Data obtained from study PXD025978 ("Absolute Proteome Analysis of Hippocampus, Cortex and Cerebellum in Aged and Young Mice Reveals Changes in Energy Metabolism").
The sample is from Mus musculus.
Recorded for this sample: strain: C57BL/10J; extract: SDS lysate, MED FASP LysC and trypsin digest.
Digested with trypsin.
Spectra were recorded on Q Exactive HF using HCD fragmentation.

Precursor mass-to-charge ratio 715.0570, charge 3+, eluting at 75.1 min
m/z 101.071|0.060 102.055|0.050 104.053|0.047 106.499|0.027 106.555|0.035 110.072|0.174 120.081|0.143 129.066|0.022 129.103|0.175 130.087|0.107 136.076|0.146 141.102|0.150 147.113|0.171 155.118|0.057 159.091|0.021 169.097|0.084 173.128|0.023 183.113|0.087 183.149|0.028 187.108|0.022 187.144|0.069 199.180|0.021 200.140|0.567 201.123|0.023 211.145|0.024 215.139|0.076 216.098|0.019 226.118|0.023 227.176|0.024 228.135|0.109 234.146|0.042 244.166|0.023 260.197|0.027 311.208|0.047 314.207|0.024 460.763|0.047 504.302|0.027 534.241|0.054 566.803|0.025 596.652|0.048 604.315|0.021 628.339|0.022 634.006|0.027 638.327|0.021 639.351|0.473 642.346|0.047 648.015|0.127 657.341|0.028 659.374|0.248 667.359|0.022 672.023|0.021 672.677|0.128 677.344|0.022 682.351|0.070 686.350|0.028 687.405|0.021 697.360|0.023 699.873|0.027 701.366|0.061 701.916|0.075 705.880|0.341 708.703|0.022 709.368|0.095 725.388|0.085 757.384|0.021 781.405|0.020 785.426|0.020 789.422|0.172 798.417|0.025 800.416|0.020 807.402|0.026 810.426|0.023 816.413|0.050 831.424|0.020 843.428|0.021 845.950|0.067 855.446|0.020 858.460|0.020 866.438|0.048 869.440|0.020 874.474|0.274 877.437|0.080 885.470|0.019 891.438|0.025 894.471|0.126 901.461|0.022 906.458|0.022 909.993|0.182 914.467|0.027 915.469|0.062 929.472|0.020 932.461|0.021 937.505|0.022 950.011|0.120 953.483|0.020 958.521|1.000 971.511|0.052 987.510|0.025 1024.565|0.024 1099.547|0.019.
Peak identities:
147.113,y1 +K
183.113,y3²⁺ +FA
725.388,y12²⁺
789.422,y13²⁺ +Q
874.474,y15²⁺ +GL
909.993,y16²⁺ +A
958.521,y17²⁺ +P
639.351,y17³⁺
228.135,b2 +NI
129.103,y1-H2O
130.087,y1-NH3
201.123,y2-NH3
950.011,y17-NH3²⁺
200.140,a2
129.066,internal AG
141.102,internal PA-CO
169.097,internal PA
183.149,internal IP-CO
211.145,internal IP
216.098,internal QS
226.118,internal PAG
101.071,Q immonium
104.053,M immonium
120.081,F immonium
Suggested sequence: NIPAGLQSMNQALQRRFAK - 99%
Calculated mass: 2142.1480 Da
Error: +0.5 ppm
Explained intensity: 53%
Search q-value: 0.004
Source protein: Rab-like protein 6 (Rabl6, Q5U3K5)
Residues: 20-38
Neutral mass: 2142.149 Da